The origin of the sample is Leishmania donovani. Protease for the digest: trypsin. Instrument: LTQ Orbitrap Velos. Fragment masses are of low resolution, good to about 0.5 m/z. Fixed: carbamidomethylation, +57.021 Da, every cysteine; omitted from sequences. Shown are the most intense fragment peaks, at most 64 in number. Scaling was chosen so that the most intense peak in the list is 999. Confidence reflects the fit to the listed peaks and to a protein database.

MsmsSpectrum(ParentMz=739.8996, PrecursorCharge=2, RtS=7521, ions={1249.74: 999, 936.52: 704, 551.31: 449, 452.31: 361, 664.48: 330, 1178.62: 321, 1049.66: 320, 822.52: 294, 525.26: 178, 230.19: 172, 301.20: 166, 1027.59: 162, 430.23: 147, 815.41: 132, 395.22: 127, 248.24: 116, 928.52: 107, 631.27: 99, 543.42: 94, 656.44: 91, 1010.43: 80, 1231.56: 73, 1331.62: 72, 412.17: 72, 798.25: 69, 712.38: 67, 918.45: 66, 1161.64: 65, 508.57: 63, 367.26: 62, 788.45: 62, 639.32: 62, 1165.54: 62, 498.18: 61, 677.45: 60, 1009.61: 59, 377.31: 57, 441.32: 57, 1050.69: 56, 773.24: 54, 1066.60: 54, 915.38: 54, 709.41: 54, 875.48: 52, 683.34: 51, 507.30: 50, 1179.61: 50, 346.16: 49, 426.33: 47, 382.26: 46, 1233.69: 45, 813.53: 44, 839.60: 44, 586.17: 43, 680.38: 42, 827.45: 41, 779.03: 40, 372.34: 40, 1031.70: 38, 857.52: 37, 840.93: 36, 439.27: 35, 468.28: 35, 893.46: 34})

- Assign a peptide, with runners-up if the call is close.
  {"TQAEINSAIVGFTK": "99%"}

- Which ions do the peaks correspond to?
  230.19 is b(2); 248.24 is y(2); 301.20 is b(3); 377.31 is y(3)-H2O; 395.22 is y(3); 412.17 is b(4)-H2O; 430.23 is b(4); 452.31 is y(4); 525.26 is b(5)-H2O or y(10)²⁺; 543.42 is b(5); 551.31 is y(5); 639.32 is b(6)-H2O; 664.48 is y(6); 815.41 is b(8); 822.52 is y(8); 918.45 is y(9)-H2O; 928.52 is b(9); 936.52 is y(9); 1009.61 is b(10)-H2O; 1010.43 is b(10)-NH3; 1027.59 is b(10); 1031.70 is y(10)-H2O; 1049.66 is y(10); 1050.69 is y(10) 13C; 1066.60 is b(11)-H2O; 1161.64 is y(11)-NH3; 1178.62 is y(11); 1179.61 is y(11) 13C; 1249.74 is y(12)

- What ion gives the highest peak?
  mz=1249.74; ion=y(12); description=the last 12 residues (AEINSAIVGFTK), charge 1+

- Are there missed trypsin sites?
  No, none.

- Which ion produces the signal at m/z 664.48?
  The peak at m/z 664.48 is y(6): the last 6 residues (IVGFTK), charge 1+.